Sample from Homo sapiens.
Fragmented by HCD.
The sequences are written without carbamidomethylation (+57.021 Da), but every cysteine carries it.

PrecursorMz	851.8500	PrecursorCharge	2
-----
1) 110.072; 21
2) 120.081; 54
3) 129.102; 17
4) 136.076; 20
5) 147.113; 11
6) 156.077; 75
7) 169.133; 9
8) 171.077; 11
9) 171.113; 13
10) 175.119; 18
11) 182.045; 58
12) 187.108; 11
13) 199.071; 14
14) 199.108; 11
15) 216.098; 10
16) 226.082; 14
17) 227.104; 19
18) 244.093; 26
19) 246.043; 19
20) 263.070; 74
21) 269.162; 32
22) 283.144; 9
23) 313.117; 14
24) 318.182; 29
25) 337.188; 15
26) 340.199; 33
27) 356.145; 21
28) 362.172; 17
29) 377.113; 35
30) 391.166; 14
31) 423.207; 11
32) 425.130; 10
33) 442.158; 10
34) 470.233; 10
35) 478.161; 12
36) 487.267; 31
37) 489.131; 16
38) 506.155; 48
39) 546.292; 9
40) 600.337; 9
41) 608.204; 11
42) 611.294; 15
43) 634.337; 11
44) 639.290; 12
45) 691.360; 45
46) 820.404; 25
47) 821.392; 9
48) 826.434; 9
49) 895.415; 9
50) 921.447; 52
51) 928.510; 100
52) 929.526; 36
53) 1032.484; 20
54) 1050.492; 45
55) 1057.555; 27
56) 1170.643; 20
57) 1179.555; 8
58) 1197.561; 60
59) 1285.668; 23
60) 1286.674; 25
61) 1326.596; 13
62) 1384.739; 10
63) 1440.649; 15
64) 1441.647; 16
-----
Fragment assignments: 156.08: y1, 263.07: b2, 1197.56: y10, 120.08: Imm-F, 921.45: y8, 506.16: b4, 691.36: y6, 1050.49: y9, 377.11: b3, 340.20: y3, 269.16: y2, 487.27: y4, 244.09: internal-NE, 820.40: y7, 110.07: Imm-H, 1032.48: y9-H2O, 489.13: b4-NH3, 1441.65: y12 13C, 1440.65: y12, 199.07: b2-CH4SO, 313.12: b3-CH4SO, 226.08: internal-NE-H2O, 1326.60: y11, 478.16: a4, 634.34: y5, 442.16: b4-CH4SO, 216.10: internal-NE-CO, 1179.56: y10-H2O
ID: DM(ox)NEFETEGFFALH - very strong, 99%
PTMs: oxidation on M2 | Elemental formula: C76H103N17O26S | Mass error: -7.4 ppm | Protein match: Protein kinase C theta type (PRKCQ, Q04759) | Organism: Homo sapiens | Measured neutral mass: 1701.685 Da | Order not fixed by the main ion series: D1-M2